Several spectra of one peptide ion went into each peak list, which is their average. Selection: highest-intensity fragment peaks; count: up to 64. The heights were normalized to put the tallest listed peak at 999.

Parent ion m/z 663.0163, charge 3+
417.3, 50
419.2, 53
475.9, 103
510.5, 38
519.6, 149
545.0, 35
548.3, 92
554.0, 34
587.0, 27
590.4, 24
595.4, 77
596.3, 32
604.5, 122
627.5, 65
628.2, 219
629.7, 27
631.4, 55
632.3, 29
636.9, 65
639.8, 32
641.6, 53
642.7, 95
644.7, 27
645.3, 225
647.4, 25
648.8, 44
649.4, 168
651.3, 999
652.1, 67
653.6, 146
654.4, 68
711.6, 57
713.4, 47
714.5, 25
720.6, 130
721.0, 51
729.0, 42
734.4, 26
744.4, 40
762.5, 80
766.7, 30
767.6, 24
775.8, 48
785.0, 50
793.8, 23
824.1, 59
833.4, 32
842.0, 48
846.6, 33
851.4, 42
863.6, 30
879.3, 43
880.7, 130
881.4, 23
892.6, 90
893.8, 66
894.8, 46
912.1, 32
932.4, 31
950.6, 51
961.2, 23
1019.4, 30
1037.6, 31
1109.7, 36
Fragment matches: y4 419.2, y5 +E 548.3, y6 +T 649.4, y7 +L 762.5, y8 +T 863.6, b8 851.4, b14(2+) 720.6, b17(2+) +ENT 892.6, y6-H2O 631.4, b6-H2O 647.4, b12-H2O(2+) 604.5, y9(2+) or b9(2+) 475.9, y10(2+) or b10(2+) 519.6
Call: HTEAILSVVSSTLTENTGK - 99%
PTMs: none | Share of listed intensity explained: 24% | Bonds covered: 7 of 18 | Species: Schizosaccharomyces pombe | Stretches of unproven order: H1-V8, V9-S11, N16-T17, G18-K19

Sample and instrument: The sample is from Schizosaccharomyces pombe. Peptides were fragmented with CID. Fragments were measured at unit resolution, so match them within 0.5 m/z.